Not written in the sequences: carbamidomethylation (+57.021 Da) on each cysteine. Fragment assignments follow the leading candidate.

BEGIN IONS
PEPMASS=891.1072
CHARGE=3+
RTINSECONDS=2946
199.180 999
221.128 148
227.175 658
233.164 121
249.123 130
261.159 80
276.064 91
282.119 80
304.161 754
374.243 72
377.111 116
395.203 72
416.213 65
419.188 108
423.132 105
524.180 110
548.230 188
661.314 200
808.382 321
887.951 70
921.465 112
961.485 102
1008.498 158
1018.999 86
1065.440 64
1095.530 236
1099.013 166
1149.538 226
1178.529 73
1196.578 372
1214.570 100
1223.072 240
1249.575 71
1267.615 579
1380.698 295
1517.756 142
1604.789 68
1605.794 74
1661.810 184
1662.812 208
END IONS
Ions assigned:
y2 +ER	304.16
y3 +D	419.19
y4 +E	548.23
y5 +I	661.31
y6 +F	808.38
y7 +L	921.47
y8 +S	1008.50
y9 +S	1095.53
y10 +T	1196.58
y11 +A	1267.62
y12 +L	1380.70
y13 +H	1517.76
y14 +S	1604.79
y15 +G	1661.81
y16^2+ +L	887.95
y17^2+ +F	961.49
y18^2+ +D	1019.00
y19^2+ +C	1099.01
y20^2+ +T	1149.54
y21^2+ +F	1223.07
b2 +LL	227.18
b3 +F	374.24
a2	199.18
internal FT-CO	221.13
internal LF-CO	233.16
internal FT	249.12
internal LF	261.16
internal CD	276.06
internal GSH	282.12
internal TCD	377.11
internal LGSH	395.20
internal CDF	423.13
internal FTCD	524.18
y14 isotope	1605.79
y15 isotope	1662.81
First choice: LLFTCDFLGSHLATSSLFIEDER
ID confidence: 99%
Calculated mass: 2670.3000 Da | Intensity explained: 95% | Bonds covered: 20 of 22 | Organism: Coprothermobacter proteolyticus | Observed mass: 2670.300 Da | Order taken from the database: E22-R23

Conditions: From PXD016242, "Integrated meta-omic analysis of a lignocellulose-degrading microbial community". Sample conditions: organism: SEM1b microbial consortium (Ruminiclostridium thermocellum, Coprothermobacter proteolyticus, Methanothermobacter thermautotrophicus and others); material: cells from culture; medium: spruce cellulose medium; time: 18 h. The proteins underwent trypsin digestion. Fragmentation: HCD; instrument: Q Exactive.